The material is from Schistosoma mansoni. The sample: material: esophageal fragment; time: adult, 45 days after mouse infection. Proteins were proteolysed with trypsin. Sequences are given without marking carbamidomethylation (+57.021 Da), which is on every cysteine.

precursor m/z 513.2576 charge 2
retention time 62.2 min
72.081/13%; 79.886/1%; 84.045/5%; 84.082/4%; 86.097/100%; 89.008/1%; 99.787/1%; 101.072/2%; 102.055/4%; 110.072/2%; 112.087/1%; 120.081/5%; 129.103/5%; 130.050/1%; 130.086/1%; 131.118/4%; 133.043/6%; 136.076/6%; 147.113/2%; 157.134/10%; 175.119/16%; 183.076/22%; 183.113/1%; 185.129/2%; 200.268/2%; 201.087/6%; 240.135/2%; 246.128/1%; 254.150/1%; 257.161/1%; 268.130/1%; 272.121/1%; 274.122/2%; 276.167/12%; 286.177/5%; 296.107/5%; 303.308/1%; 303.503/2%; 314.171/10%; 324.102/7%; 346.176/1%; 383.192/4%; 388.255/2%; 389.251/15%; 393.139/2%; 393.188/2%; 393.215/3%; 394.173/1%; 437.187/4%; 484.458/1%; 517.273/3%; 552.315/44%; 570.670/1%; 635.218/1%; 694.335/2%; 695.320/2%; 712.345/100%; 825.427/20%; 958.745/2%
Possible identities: {"[Acetyl]-SALCYLTR": 0.99}
Modified residues: acetylation on the N-terminus
Formula: C44H72N12O14S
Bond coverage: 7 of 7
From protein: 6-pyruvoyltetrahydropterin synthase (G4M0A6)
Organism: Schistosoma mansoni
Measured neutral mass: 1024.501 Da
Explained peaks: imm L/I = 86.097, a1 = 102.055, imm R-NH3 = 112.087, b1 = 130.050, imm C(cam) = 133.043, imm Y = 136.076, internal-AL-CO = 157.134, y1 = 175.119, b2-H2O = 183.076, internal-AL = 185.129, b2 = 201.087, internal-LC-CO = 246.128, internal-LC = 274.122, y2 = 276.167, a3 = 286.177, internal-CY-CO = 296.107, b3 = 314.171, internal-CY = 324.102, y3 = 389.251, internal-LCY = 437.187, y4 = 552.315, y5-H2O = 694.335, y5-NH3 = 695.320, y5 = 712.345, y6 = 825.427